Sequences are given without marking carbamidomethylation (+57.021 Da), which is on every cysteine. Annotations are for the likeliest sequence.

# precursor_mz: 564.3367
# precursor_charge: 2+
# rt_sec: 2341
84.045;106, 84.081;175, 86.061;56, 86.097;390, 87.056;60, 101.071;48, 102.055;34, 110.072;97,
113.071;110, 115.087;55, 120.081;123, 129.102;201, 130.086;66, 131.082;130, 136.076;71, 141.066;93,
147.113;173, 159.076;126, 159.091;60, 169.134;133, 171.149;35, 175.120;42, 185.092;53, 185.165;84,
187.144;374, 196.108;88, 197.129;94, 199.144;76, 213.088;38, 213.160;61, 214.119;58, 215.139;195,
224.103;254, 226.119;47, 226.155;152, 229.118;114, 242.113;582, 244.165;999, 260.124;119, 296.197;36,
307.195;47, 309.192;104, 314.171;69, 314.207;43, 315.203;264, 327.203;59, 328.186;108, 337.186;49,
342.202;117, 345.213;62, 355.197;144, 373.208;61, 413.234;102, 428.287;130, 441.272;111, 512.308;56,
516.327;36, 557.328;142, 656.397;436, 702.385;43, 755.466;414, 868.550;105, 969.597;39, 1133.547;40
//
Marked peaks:
* 147.113 = y1
* 244.165 = y2
* 315.203 = y3
* 428.287 = y4
* 557.328 = y5
* 656.397 = y6
* 755.466 = y7
* 868.550 = y8
* 969.597 = y9
* 159.076 = b2
* 260.124 = b3
* 373.208 = b4
* 129.102 = y1-H2O
* 130.086 = y1-NH3
* 226.155 = y2-H2O
* 141.066 = b2-H2O
* 242.113 = b3-H2O
* 355.197 = b4-H2O
* 131.082 = a2
* 345.213 = a4
* 171.149 = VV-CO internal
* 185.165 = LV-CO internal
* 187.144 = TL-CO internal
* 197.129 = TL-H2O internal
* 199.144 = VV internal
* 213.160 = LV internal
* 215.139 = TL internal
* 229.118 = VE internal
* 296.197 = TLV-H2O internal
* 314.171 = ELA internal
* 314.207 = TLV internal
* 328.186 = VVE internal
* 342.202 = VEL internal
* 441.272 = LVVE internal
* 84.045 = imm E-H2O
* 84.081 = imm K-NH3
* 86.097 = imm L/I
* 102.055 = imm E
Match: GTTLVVELAPK, probability 0.99
Modifications: none | Chemical formula: C51H90N12O16 | Bond coverage: 9 of 10 | Organism: Homo sapiens

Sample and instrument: Sample from Homo sapiens. Enzyme: trypsin. How were the ions fragmented? By HCD.